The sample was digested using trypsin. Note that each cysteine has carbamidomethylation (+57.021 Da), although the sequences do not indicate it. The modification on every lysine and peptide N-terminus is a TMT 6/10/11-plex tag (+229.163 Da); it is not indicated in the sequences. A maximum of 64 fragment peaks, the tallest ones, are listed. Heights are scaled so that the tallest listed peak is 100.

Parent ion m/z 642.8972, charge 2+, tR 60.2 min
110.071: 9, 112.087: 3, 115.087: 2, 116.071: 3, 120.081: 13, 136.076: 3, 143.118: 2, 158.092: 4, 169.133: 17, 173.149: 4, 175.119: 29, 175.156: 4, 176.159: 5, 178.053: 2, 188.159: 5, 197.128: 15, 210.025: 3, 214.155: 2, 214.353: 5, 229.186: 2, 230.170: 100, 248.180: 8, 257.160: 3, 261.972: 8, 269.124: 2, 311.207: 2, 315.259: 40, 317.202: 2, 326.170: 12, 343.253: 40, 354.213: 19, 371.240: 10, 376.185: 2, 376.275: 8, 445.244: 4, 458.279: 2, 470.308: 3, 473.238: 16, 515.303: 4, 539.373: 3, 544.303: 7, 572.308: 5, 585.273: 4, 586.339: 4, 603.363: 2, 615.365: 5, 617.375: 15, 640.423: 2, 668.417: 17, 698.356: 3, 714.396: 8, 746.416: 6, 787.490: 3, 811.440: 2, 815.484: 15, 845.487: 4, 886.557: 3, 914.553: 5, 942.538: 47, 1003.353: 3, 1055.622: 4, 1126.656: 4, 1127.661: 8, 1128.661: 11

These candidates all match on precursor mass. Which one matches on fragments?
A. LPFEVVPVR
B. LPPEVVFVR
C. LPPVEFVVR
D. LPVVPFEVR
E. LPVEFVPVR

E, sequence LPVEFVPVR.

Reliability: almost certain
Matched peaks:
  112.087 imm. R-NH3
  120.081 imm. F
  158.092 y1-NH3
  169.133 internal-PV-CO
  175.119 y1
  197.128 internal-PV
  230.170 tag ion
  257.160 y2-NH3
  315.259 a1
  326.170 internal-PVE
  343.253 b1
  354.213 y3-NH3
  371.240 y3
  376.185 internal-VEF
  470.308 y4
  473.238 internal-PVEF
  539.373 b3
  572.308 internal-PVEFV
  617.375 y5
  640.423 a4
  668.417 b4
  746.416 y6
  787.490 a5
  815.484 b5
  845.487 y7
  886.557 a6
  914.553 b6
  942.538 y8